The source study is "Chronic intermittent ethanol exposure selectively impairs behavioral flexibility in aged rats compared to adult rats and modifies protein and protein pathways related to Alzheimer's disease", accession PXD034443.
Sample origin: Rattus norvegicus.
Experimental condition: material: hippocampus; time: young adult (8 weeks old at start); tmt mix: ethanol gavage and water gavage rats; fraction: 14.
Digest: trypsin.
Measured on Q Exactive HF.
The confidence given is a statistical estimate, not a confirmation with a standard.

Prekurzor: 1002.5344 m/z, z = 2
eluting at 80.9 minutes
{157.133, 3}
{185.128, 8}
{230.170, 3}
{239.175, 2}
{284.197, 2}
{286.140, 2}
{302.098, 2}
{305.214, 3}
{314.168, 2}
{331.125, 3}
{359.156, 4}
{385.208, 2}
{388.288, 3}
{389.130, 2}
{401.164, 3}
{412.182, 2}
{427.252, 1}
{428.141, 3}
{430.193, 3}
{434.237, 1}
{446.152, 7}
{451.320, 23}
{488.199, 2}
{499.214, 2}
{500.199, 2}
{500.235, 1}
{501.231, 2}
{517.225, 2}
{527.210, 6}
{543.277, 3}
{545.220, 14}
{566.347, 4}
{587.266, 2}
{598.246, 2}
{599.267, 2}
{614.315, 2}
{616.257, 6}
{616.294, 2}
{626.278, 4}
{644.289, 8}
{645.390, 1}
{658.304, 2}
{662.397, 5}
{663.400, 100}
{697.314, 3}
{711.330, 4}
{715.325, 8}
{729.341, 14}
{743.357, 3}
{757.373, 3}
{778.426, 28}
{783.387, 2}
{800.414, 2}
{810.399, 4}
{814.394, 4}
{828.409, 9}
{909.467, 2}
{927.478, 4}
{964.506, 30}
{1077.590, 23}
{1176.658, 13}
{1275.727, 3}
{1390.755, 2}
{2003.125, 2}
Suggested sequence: IAVGSDADVVIWDPDK[+304.2071] (firm)
Calculated mass: 2003.0536 Da
Precursor mass error: +0.3 ppm
Bonds covered: 12 of 15
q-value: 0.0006
Protein match: Dihydropyrimidinase-related protein 1 (Crmp1, Q62950)
Location: 401-416
Observed mass: 2003.054 Da
Order not fixed by the main ion series: I1-A2, G4-D6
Identified fragments: y3 663.400; y5 964.506; y4 778.426; y6 1077.590; y1 451.320; b8 729.341; y7 1176.658; b9 828.409; b2 185.128; internal-VGSD 359.156; b10 927.478; y2 566.347; b9-H2O 810.399; b8-H2O 711.330; tag ion 305.214; a2 157.133; internal-DADV 401.164; y8 1275.727; internal-GSDA 331.125; b6 543.277; a9 800.414; b3 284.197; internal-SDAD 389.130; internal-DAD 302.098; internal-ADVV 385.208; y9 1390.755; b10-H2O 909.467; internal-ADV 286.140; b7 614.315; y3-H2O 645.390; internal-DVVI 427.252